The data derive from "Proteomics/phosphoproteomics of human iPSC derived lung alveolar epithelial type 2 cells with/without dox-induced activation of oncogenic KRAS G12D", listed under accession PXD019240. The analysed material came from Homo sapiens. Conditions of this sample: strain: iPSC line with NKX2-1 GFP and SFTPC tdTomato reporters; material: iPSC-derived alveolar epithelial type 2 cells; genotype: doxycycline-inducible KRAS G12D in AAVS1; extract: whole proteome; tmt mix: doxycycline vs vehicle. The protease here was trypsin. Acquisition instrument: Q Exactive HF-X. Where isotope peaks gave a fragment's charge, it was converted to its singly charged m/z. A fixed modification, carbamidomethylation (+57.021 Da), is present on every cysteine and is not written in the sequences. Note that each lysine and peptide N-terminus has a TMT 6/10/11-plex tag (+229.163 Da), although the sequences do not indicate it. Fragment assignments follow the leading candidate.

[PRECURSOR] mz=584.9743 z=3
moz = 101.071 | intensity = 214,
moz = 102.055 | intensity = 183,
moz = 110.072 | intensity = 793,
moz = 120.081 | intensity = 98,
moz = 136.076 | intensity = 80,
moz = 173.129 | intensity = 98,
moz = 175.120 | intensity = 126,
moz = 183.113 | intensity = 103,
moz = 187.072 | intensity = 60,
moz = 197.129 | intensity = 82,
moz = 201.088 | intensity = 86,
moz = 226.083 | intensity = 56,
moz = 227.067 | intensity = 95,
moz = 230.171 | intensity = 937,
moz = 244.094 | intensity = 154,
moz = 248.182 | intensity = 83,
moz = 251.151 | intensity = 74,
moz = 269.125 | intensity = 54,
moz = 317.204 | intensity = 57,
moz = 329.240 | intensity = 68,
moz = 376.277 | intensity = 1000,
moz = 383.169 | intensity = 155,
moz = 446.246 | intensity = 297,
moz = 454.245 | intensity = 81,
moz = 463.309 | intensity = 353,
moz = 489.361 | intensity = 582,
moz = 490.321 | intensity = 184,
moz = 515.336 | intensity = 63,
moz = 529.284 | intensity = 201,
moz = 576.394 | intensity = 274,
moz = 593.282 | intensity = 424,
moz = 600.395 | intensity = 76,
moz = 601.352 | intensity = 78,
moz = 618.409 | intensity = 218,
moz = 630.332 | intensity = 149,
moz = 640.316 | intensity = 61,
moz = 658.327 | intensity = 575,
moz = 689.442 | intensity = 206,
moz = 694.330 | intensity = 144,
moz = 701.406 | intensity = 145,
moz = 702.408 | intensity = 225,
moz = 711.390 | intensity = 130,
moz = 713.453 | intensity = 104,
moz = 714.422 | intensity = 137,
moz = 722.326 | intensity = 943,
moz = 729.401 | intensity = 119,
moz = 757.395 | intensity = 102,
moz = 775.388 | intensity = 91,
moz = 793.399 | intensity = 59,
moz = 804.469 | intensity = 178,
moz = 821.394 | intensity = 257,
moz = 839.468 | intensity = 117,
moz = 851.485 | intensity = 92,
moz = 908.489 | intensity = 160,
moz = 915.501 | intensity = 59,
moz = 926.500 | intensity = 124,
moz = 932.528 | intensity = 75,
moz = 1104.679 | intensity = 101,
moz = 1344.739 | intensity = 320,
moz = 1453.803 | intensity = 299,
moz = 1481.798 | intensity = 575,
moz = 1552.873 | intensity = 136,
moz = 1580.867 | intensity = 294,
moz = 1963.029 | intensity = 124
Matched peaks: 376.277 is y1 +K | 489.361 is y2 +L | 618.409 is y3 +E | 689.442 is y4 +A | 804.469 is y5 +D | 932.528 is y6 +Q | 317.204 is b1 +S | 446.246 is b2 +E | 593.282 is b3 +M[Oxidation] | 722.326 is b4 +E | 821.394 is b5 +V | 600.395 is y3-H2O | 915.501 is y6-NH3 | 529.284 is b3-CH4SO | 658.327 is b4-CH4SO | 757.395 is b5-CH4SO | 694.330 is a4 | 793.399 is a5 | 101.071 is imm Q | 102.055 is imm E | 230.171 is tag ion
Proposed peptide: SEM[Oxidation]EVQDAELK
Posterior probability: 0.99
PTMs: oxidation on M3 | Precursor mass error: -0.4 ppm | Taxon: Homo sapiens | Measured neutral mass: 1751.901 Da | Residues the ladder does not order: none